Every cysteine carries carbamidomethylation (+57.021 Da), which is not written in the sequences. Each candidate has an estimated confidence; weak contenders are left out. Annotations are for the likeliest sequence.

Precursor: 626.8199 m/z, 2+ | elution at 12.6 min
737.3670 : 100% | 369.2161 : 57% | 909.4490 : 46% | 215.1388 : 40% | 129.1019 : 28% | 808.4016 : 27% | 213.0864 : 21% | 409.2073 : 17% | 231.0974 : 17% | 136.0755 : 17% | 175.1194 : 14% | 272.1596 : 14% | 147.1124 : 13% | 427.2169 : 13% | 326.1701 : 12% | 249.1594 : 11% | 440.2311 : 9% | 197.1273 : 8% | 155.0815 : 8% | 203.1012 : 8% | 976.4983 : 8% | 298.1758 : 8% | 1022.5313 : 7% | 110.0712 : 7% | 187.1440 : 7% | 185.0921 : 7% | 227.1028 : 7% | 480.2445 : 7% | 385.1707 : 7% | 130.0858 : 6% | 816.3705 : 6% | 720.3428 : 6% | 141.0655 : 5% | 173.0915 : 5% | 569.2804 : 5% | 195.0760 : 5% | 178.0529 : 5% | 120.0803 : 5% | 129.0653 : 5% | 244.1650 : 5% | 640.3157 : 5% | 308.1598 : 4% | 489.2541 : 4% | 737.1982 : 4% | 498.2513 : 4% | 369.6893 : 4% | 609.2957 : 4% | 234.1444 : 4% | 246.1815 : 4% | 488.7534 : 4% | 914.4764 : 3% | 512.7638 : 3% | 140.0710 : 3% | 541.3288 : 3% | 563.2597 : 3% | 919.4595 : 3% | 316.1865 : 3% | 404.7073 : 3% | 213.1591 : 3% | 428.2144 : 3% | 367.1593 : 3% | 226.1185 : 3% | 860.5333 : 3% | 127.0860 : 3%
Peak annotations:
ion	m/z
y1 +R	175.1194
y4 +GHA	440.2311
y5 +E	569.2804
y6 +A	640.3157
y7 +P	737.3670
y8 +A	808.4016
y8++	404.7073
y9 +T	909.4490
y10 +I	1022.5313
b2 +ET	231.0974
y7-NH3	720.3428
b2-H2O	213.0864
b3-H2O	326.1701
b4-H2O	427.2169
b5-H2O	498.2513
a2	203.1012
a3	316.1865
internal TA-H2O	155.0815
internal TA	173.0915
internal TI-CO	187.1440
internal TI-H2O	197.1273
internal TI	215.1388
internal PAEGHA	563.2597
imm. H	110.0712
First choice: ETITAPAEGHAR
Conf.: 0.99
Formula: C52H85N17O19
Theoretical neutral mass: 1251.6208 Da
Precursor mass error: +3.6 ppm
Explained intensity: 55%
Bonds covered: 8 of 11
Precursor neutral mass: 1251.625 Da
Residues whose order the peaks leave open: E1-T2, G9-A11

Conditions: Sample details: organism: human gut metagenome; material: feces (ex vivo cultured gut microbiota). Protease used: trypsin. Spectra from Orbitrap Exploris 480, fragmentation method HCD.